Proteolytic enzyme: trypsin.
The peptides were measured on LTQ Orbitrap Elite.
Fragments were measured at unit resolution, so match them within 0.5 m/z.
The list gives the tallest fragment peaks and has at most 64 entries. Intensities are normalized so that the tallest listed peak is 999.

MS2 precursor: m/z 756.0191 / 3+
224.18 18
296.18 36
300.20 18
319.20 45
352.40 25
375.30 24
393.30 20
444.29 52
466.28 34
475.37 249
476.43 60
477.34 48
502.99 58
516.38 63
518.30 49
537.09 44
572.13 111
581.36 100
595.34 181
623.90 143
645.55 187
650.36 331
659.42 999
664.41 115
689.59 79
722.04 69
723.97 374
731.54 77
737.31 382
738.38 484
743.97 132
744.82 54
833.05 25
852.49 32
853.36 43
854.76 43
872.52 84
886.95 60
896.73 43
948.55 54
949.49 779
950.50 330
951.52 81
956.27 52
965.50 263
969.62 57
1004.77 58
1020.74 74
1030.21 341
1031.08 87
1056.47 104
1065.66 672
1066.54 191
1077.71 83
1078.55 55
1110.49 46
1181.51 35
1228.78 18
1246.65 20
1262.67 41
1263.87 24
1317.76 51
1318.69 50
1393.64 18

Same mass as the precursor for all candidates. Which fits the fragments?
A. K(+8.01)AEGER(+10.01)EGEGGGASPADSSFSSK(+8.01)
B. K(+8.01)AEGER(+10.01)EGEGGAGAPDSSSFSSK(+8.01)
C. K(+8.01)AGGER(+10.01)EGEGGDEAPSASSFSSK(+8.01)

Selected: B, K(+8.01)AEGER(+10.01)EGEGGAGAPDSSSFSSK(+8.01). Matched fragment ions of the b and y series: 16 for A, 23 for B and 10 for C.

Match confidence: 99%
Peak labels: 319.20: b3-H2O | 475.37: y9²⁺ | 502.99: b9²⁺ | 595.34: b12²⁺ | 623.90: b13²⁺ | 650.36: y6 | 659.42: b14²⁺ | 689.59: b6 | 737.31: y7 | 872.52: y18²⁺ | 886.95: b19-H2O²⁺ | 949.49: y9 | 950.50: y9 M+1 | 965.50: y20²⁺ | 969.62: b20²⁺ | 1030.21: y21²⁺ | 1056.47: b22²⁺ or y22-H2O²⁺ | 1065.66: y22²⁺ | 1077.71: y11 | 1078.55: y11 M+1 | 1246.65: b13 | 1262.67: y14 | 1263.87: y14 M+1 | 1317.76: b14 | 1318.69: b14 M+1